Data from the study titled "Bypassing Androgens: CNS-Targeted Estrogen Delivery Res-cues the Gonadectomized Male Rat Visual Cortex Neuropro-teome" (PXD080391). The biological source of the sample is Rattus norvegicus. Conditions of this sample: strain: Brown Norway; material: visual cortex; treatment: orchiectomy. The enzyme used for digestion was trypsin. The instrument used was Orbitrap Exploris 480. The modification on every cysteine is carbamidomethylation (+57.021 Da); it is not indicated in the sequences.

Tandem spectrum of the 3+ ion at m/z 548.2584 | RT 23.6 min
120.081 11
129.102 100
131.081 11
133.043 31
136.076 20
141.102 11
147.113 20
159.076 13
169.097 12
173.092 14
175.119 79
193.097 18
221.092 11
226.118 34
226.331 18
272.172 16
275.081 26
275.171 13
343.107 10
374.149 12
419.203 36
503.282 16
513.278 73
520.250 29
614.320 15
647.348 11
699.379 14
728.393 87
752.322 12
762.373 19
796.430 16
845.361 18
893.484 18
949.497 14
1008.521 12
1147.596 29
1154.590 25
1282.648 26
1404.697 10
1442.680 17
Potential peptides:
  EACQEPASRPEVNR (confidence 90%)
Elemental formula: C65H107N23O25S
Calculated monoisotopic mass: 1641.7529 Da
Precursor error: +0.3 ppm
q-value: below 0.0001
From protein: Proline-rich transmembrane protein 2 (Prrt2, D3ZFB6)
Protein positions: 103-116
Organism: Rattus norvegicus
Residues whose order the peaks leave open: E1-A2, P6-R9, P10-N13
Annotation:
- 133.043: imm. C(cam)
- 173.092: a2
- 175.119: y1
- 343.107: b3-H2O
- 513.278: y9++
- 614.320: y5
- 1008.521: y9-NH3
- 1154.590: y10
- 1282.648: y11
- 1442.680: y12